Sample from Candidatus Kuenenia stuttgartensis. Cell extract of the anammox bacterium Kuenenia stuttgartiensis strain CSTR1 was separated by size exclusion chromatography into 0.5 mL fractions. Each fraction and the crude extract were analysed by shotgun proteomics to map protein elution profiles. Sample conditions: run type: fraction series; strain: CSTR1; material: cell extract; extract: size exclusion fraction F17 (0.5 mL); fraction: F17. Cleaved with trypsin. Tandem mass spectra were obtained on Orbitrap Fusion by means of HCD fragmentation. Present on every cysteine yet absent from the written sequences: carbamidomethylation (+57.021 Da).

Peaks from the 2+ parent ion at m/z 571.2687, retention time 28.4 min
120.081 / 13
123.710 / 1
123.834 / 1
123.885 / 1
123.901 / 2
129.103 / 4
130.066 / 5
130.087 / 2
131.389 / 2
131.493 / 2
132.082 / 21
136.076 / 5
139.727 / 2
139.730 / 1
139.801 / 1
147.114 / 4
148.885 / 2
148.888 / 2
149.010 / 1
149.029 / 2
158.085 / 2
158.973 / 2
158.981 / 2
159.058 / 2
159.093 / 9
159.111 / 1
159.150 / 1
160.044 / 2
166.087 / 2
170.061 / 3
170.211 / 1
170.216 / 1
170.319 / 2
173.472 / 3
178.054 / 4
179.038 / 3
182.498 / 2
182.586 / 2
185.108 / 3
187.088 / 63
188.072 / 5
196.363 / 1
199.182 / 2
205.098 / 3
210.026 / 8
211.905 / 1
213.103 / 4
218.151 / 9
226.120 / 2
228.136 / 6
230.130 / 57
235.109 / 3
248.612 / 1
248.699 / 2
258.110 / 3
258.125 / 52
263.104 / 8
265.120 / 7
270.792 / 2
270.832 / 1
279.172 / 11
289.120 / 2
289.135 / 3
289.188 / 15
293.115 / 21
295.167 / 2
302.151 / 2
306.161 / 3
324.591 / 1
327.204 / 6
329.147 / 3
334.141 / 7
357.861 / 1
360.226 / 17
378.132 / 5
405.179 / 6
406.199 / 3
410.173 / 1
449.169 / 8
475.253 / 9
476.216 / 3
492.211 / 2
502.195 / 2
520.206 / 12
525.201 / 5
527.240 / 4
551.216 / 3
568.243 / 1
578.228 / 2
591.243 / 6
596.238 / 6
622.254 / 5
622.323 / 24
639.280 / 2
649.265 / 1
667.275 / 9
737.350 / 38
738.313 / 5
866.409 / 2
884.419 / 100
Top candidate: AWFDFDAAAK (0.99)
Modified residues: none; Molecular formula: C55H72N12O15; Theoretical neutral mass: 1140.5240 Da; Precursor error: -1.0 ppm; Backbone bonds with an ion: 8 of 9; Protein: Putative ribokinase RbsK (rbsK, Q1PYW4); Position in protein: 125-134; Organism: Kuenenia stuttgartiensis; Neutral mass: 1140.523 Da; Specificity: one end was not made by the enzyme
Fragment ions: 120.081 [imm(F)], 129.103 [y1-H2O], 130.087 [y1-NH3], 147.114 [y1], 159.093 [imm(W)], 218.151 [y2], 230.130 [a2], 235.109 [internal FD-CO], 258.110 [internal DAA], 258.125 [b2], 263.104 [internal FD], 289.188 [y3], 329.147 [internal DAAA], 334.141 [internal FDA], 360.226 [y4], 378.132 [internal DFD], 405.179 [internal FDAA], 410.173 [internal FDF], 449.169 [internal DFDA], 475.253 [y5], 525.201 [internal FDFD], 527.240 [y9-NH3^2], 622.323 [y6], 737.350 [y7], 866.409 [y8-H2O], 884.419 [y8]